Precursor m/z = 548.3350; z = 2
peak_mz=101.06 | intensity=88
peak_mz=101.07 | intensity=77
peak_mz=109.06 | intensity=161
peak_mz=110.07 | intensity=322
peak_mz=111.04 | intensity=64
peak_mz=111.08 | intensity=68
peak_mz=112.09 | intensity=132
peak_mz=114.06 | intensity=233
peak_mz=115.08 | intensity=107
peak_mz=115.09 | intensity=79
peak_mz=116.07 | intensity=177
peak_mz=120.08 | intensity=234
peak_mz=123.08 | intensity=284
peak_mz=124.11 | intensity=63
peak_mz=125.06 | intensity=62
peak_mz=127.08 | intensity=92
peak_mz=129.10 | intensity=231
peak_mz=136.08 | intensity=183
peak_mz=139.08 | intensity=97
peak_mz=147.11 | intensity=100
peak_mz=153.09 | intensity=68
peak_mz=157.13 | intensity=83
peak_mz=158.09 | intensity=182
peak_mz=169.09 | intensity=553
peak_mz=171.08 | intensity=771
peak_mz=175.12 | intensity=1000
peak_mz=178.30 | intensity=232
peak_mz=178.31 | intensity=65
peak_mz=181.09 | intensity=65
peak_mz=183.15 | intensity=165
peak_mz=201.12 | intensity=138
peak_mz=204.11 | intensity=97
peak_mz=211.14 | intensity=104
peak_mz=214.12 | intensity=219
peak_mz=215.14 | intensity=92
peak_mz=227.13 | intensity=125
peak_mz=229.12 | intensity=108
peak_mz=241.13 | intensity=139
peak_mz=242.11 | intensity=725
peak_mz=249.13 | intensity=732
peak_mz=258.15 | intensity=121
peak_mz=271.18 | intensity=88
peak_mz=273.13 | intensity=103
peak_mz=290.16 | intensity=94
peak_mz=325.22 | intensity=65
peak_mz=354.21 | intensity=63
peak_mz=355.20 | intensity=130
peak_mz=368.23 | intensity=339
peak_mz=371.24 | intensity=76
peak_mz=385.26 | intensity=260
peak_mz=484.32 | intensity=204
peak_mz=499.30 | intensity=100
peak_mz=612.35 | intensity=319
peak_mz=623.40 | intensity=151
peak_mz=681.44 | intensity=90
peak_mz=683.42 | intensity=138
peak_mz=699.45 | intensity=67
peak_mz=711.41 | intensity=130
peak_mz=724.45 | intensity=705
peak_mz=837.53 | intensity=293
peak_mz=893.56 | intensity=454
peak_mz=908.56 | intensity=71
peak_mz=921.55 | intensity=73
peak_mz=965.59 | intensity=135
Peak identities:
112.09 → imm R-NH3
114.06 → b1
158.09 → y1-NH3
171.08 → b2
175.12 → y1
183.15 → PL-CO internal
211.14 → PL internal
214.12 → a3
215.14 → IT internal
242.11 → b3
271.18 → y2-NH3
355.20 → b4
368.23 → y3-NH3
371.24 → y6++
385.26 → y3
484.32 → y4
612.35 → b6
623.40 → y5-NH3
683.42 → a7
711.41 → b7
724.45 → y6-NH3
837.53 → y7-NH3
893.56 → a9
908.56 → y8-NH3
921.55 → b9
965.59 → y9-NH3
Best hit: (+42.01)-AGAITRVPLR - very high
Elemental formula: C48H86N16O13 | Calculated mass: 1094.6560 Da | Intensity explained: 56% | Cleavages seen: 7 of 9 | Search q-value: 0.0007 | Protein's organism: Scylla paramamosain | Precursor neutral mass: 1094.655 Da

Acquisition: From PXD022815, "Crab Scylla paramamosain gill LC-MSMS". The sample is from Scylla paramamosain. Cleaved with trypsin. The instrument in this experiment was Orbitrap Fusion Lumos; ions were fragmented by HCD.